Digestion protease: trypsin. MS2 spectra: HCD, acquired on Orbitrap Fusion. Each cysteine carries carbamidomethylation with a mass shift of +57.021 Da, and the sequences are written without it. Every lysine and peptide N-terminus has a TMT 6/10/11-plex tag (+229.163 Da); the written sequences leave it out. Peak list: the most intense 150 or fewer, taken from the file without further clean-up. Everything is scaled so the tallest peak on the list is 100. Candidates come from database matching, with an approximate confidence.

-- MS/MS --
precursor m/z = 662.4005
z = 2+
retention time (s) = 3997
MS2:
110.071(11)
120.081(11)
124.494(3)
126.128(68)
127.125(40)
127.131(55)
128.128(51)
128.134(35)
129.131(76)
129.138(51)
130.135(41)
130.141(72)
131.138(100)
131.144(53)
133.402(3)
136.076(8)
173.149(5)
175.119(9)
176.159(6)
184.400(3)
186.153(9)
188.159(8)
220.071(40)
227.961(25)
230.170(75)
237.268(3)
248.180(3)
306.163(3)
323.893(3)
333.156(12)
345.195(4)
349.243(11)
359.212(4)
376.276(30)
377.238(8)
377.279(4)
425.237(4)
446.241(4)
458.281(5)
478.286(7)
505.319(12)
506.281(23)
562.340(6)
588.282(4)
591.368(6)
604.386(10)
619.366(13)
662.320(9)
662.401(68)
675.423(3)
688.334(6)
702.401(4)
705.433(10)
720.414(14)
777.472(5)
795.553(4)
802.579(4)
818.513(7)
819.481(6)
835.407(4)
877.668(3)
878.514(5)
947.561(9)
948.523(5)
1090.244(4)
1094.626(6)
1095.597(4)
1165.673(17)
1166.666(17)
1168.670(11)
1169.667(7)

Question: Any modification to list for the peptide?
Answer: No, nothing to report.

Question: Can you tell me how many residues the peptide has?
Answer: 7 residues.

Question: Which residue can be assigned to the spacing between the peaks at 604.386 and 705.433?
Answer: The gap comes to 101.047. The residue that fits is threonine (T), residue mass 101.048.

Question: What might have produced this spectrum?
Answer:
  FELTVEK | secure, 99%

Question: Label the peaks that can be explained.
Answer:
ion	m/z
tag reporter	131.138
tag reporter	129.131
cleaved tag	230.170
tag reporter	130.141
tag reporter	126.128
prec^2	662.401
tag reporter	127.131
tag reporter	131.144
tag reporter	128.128
tag reporter	129.138
tag reporter	130.135
tag reporter	127.125
tag reporter	128.134
y1	376.276
b2	506.281
b4	720.414
b3	619.366
y2	505.319
a1	349.243
immonium F	120.081
y3	604.386
y4	705.433
y6	947.561
b1	377.238
a2	478.286
y5	818.513
b5	819.481
a3	591.368
b6	948.523
y1 M+1	377.279
b4-H2O	702.401